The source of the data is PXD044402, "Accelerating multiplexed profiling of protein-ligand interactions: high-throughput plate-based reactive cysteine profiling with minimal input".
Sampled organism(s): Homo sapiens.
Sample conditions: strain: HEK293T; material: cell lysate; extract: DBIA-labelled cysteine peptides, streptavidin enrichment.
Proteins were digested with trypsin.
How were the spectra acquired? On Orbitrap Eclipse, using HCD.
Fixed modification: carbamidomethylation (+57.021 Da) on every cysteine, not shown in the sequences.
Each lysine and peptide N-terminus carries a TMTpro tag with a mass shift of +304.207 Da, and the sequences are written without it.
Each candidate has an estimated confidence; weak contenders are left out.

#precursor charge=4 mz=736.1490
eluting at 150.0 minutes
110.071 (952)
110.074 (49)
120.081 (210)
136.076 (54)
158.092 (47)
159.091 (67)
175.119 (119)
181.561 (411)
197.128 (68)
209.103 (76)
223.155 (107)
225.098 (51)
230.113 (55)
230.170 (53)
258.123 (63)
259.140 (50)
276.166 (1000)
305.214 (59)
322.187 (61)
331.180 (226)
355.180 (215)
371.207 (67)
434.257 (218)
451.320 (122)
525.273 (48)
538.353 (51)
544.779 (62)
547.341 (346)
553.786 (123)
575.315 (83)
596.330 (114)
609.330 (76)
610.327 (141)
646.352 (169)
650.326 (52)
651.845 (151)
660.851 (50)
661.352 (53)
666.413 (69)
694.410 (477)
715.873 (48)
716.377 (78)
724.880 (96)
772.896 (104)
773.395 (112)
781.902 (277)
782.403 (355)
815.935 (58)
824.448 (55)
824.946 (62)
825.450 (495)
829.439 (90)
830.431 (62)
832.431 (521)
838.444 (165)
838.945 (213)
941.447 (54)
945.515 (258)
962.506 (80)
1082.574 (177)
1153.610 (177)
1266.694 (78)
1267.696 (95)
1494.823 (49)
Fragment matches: [(110.071, "immonium H"), (120.081, "immonium F"), (158.092, "y1-NH3"), (159.091, "immonium W"), (175.119, "y1"), (209.103, "int(AH)"), (225.098, "int(HS)"), (230.113, "int(TQ)"), (258.123, "int(WA)"), (259.140, "y2-NH3"), (276.166, "y2"), (305.214, "intact tag"), (322.187, "int(LAH)"), (371.207, "int(IWA)"), (434.257, "b1"), (525.273, "b6(2+)"), (544.779, "b7-H2O(2+)"), (547.341, "b2"), (553.786, "b7(2+)"), (575.315, "y5"), (610.327, "b8(2+)"), (646.352, "y6"), (651.845, "b9-H2O(2+)"), (660.851, "b9(2+)"), (661.352, "b9(2+) 13C"), (666.413, "a3"), (694.410, "b3"), (715.873, "b10-H2O(2+)"), (716.377, "b10-H2O(2+) 13C"), (724.880, "b10(2+)"), (772.896, "b11-H2O(2+)"), (773.395, "b11-NH3(2+)"), (781.902, "b11(2+)"), (782.403, "b11(2+) 13C"), (825.450, "b4"), (829.439, "b12-H2O(2+)"), (832.431, "y7"), (838.444, "b12(2+)"), (838.945, "b12(2+) 13C"), (945.515, "y8"), (962.506, "b5"), (1082.574, "y9"), (1153.610, "y10"), (1266.694, "y11"), (1267.696, "y11 13C")]
Proposed peptides:
1) EIFMHSGLTQNLLAHIWALADTR (0.99)
Calculated monoisotopic mass: 2940.5605 Da
Precursor error: +2.2 ppm
Organism: Homo sapiens
Precursor neutral mass: 2940.567 Da